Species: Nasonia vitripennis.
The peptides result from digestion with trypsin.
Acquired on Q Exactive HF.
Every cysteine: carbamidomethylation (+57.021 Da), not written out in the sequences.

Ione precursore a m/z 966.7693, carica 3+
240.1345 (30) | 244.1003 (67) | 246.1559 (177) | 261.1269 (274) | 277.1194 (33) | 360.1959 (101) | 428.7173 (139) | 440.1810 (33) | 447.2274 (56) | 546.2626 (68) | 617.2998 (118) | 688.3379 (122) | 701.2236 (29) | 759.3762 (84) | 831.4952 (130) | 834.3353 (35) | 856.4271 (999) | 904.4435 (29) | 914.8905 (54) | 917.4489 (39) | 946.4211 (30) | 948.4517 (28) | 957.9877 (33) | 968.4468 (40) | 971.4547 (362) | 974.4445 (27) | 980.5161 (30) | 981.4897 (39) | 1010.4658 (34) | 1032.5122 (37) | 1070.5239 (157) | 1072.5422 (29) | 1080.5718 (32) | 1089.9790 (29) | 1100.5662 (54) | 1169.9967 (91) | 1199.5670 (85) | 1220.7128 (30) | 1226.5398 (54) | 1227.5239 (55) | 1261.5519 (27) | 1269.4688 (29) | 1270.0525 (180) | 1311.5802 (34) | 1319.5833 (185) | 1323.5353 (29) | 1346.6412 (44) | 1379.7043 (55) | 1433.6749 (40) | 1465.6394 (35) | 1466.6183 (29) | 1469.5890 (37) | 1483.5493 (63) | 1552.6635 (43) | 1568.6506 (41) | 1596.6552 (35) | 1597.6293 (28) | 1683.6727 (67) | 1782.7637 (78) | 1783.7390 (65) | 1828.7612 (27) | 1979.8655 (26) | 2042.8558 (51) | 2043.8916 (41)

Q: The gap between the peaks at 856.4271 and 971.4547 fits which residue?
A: Between the peaks lies a gap of 115.0276, matching aspartate (D), for which the residue mass is 115.0269.

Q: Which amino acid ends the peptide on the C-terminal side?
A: Arginine, R.

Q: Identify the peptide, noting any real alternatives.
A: LM(ox)VSLCCANRDESFEVDPAAAANDAR
Estimated probability: 99%

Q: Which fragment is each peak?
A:
240.1345 int. PAA
246.1559 y2
261.1269 b2
277.1194 int. FE
360.1959 b3
428.7173 y9²⁺
447.2274 b4
546.2626 y5
617.2998 y6
688.3379 y7
759.3762 y8
856.4271 y9
914.8905 b15²⁺
971.4547 y10
974.4445 y18²⁺
1070.5239 y11
1089.9790 y20²⁺
1169.9967 y21²⁺
1199.5670 y12
1226.5398 y22²⁺
1261.5519 y23-NH3²⁺
1270.0525 y23²⁺
1319.5833 y24²⁺
1346.6412 y13
1433.6749 y14
1465.6394 b12
1552.6635 b13
1828.7612 b15
2042.8558 b17

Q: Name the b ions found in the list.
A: b2, b3, b4, b12, b13, b15 and b17.

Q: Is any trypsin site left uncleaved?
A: 1 in total, after R10.